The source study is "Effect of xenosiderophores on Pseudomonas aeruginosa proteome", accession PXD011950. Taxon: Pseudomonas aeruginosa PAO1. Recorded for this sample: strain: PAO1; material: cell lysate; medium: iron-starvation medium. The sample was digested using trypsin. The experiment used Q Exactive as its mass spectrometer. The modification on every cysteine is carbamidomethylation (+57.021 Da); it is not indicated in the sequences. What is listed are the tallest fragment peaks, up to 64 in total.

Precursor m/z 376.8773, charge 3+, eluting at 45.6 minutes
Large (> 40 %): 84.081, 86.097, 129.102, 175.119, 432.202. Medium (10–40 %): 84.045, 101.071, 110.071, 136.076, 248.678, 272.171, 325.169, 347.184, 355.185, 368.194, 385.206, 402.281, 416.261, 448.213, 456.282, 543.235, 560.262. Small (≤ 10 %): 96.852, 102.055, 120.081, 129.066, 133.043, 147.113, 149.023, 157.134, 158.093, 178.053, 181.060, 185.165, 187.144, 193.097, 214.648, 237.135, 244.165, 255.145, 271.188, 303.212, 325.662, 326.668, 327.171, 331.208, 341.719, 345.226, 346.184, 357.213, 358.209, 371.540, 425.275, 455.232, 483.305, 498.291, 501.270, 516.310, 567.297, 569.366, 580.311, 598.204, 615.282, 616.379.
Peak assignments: Imm-E-H2O at 84.05; Imm-K-NH3 at 84.08; Imm-L/I at 86.10; Imm-Q at 101.07; Imm-E at 102.06; Imm-C(cam) at 133.04; y1-NH3 at 158.09; y1 at 175.12; y2-NH3 at 255.15; y2 at 272.17; b3 at 357.21; y3 at 432.20; b4 at 456.28; y4-NH3 at 543.24; y4 at 560.26; b5 at 569.37
Call: VKEVLQCPR (confidence 98%)
Formula: C48H85N15O14S
Error: -1.8 ppm
Matched intensity: 51%
Backbone bonds with an ion: 6 of 8
Taxon: Pseudomonas aeruginosa
Measured neutral mass: 1127.610 Da
Stretches of unproven order: V1-E3